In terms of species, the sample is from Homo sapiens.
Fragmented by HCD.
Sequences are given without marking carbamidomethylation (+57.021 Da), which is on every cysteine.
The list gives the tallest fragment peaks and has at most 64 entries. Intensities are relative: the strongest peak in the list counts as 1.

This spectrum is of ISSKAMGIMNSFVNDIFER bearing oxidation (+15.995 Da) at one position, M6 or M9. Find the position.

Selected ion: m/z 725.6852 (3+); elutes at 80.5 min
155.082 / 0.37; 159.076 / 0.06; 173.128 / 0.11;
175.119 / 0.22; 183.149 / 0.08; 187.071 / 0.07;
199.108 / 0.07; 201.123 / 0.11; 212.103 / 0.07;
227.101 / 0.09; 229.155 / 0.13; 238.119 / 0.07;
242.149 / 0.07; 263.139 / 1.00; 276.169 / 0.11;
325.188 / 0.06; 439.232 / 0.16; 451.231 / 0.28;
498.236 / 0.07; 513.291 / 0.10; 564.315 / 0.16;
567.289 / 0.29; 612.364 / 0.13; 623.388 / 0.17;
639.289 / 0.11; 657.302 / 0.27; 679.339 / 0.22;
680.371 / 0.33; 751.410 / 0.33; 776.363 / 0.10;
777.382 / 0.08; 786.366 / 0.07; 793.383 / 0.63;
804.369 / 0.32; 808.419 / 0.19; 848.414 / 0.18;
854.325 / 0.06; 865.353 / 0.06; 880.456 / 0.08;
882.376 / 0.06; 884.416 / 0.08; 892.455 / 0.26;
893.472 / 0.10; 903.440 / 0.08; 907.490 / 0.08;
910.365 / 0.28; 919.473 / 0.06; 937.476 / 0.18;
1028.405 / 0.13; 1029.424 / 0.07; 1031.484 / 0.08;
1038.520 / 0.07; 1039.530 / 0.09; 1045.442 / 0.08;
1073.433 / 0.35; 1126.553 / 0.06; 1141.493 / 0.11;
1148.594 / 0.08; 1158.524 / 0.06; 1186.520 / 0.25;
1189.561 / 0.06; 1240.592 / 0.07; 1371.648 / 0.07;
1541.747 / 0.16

Modification at M6 explains y11 at 1371.648 and y13 at 1541.747; modification at M9 does not. ISSKAM(ox)GIMNSFVNDIFER, modified at M6.

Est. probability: 0.85
Alternative assignments: ISSKAMGIM(ox)NSFVNDIFER - 0.10
Peak annotations under the best match: 173.128 (a2); 175.119 (y1); 201.123 (b2); 451.231 (y3); 564.315 (y4); 679.339 (y5); 776.363 (y6-NH3); 793.383 (y6); 892.455 (y7); 1031.484 (y18^2); 1039.530 (y8); 1126.553 (y9); 1240.592 (y10); 1371.648 (y11); 1541.747 (y13)